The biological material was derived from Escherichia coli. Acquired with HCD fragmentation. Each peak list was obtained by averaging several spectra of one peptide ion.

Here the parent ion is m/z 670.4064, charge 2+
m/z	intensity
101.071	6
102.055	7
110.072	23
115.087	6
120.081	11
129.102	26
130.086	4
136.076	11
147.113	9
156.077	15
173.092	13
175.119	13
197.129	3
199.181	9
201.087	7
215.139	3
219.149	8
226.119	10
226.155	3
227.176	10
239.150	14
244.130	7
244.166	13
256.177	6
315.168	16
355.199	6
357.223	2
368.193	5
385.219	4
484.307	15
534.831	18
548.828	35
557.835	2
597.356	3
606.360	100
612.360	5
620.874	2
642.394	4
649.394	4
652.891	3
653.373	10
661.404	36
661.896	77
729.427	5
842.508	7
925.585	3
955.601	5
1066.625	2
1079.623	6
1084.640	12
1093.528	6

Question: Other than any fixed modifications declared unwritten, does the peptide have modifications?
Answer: No.

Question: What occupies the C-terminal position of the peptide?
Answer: That is lysine (K).

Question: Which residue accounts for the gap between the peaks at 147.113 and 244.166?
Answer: For a gap of 97.053, the match is proline (P), with residue mass 97.053.

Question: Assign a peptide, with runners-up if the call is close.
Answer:
* VREILSLREPK (99%)

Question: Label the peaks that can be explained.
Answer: 102.055 is Imm-E, 129.102 is y1-H2O, 130.086 is y1-NH3, 147.113 is y1, 199.181 is int. IL-CO, 226.155 is y2-H2O, 227.176 is int. IL, 239.150 is b2-NH3, 244.166 is y2, 256.177 is b2, 355.199 is y3-H2O, 357.223 is a3, 368.193 is b3-NH3, 385.219 is b3, 484.307 is b8++, 548.828 is b9++, 597.356 is b10++, 612.360 is y10-NH3++, 620.874 is y10++, 642.394 is y5, 661.404 is parent-H2O++, 661.896 is parent-NH3++, 729.427 is y6, 842.508 is y7, 955.601 is y8, 1066.625 is y9-H2O, 1079.623 is b9-NH3, 1084.640 is y9

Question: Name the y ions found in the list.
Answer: y1, y2, y5, y6, y7, y8, y9 and y10.